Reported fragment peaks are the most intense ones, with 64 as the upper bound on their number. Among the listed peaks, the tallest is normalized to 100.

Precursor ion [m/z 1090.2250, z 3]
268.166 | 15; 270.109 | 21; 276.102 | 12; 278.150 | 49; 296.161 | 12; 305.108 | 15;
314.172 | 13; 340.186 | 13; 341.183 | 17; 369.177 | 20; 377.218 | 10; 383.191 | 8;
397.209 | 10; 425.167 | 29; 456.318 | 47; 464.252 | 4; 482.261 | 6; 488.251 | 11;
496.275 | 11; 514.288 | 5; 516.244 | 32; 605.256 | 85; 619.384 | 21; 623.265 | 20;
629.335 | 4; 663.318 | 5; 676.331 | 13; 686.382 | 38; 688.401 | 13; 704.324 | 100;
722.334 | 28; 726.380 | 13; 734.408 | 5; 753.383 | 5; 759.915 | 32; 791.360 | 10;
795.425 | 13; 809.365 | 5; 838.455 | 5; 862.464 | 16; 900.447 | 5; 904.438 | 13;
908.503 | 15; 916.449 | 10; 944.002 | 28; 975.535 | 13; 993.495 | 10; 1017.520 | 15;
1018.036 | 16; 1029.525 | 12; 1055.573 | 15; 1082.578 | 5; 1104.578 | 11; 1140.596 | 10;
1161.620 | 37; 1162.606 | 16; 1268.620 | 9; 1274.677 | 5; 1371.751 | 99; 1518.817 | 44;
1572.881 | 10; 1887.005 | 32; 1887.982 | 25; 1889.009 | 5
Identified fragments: 456.318 = y(4), 619.384 = y(5) +Y, 734.408 = y(6) +D, 862.464 = y(7) +Q, 975.535 = y(8) +I, 1104.578 = y(9) +E, 1161.620 = y(10) +G, 1274.677 = y(11) +I, 1371.751 = y(12) +P, 686.382 = y(12) 2+, 1518.817 = y(13) +F, 759.915 = y(13) 2+, 1887.005 = y(17), 944.002 = y(17) 2+, 1017.520 = y(18) 2+ +F, 425.167 = b(4), 623.265 = b(6) +PT, 722.334 = b(7) +V, 809.365 = b(8) +S, 993.495 = b(10) +IA, 629.335 = y(11)-NH3 2+, 605.256 = b(6)-H2O, 704.324 = b(7)-H2O, 791.360 = b(8)-H2O, 904.438 = b(9)-H2O, 268.166 = int. PIG, 270.109 = int. PDG, 278.150 = int. PPT-H2O, 296.161 = int. PPT, 314.172 = int. IAE, 369.177 = int. PDGV, 397.209 = int. PIGE, 482.261 = int. PPTVS, 516.244 = int. PDGVF
Putative IDs:
1. (pyro)-QTDPPTVSIAELFPDGVFPIGEIQDYPLVK: 99%
Formula: C153H230N32O47
Theoretical neutral mass: 3267.6591 Da
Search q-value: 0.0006
Protein: Methionine aminopeptidase 2 (PSYICH_LOCUS2544, A0A9P0G9B6)
Residues: 101-130
Taxon: Psylliodes chrysocephalus
Order taken from the database: Q1-P4, P5-T6, I9-A10, E11-L12, P14-V17, P27-K30

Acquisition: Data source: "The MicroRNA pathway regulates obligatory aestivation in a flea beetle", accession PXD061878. Sample organism: Psylliodes chrysocephalus. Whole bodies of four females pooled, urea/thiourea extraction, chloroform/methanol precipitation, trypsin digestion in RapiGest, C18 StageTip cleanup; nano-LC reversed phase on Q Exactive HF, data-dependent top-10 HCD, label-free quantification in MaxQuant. Recorded for this sample: material: whole body, adult females (pool of 4). For digestion, trypsin was used. Precursors were fragmented using HCD.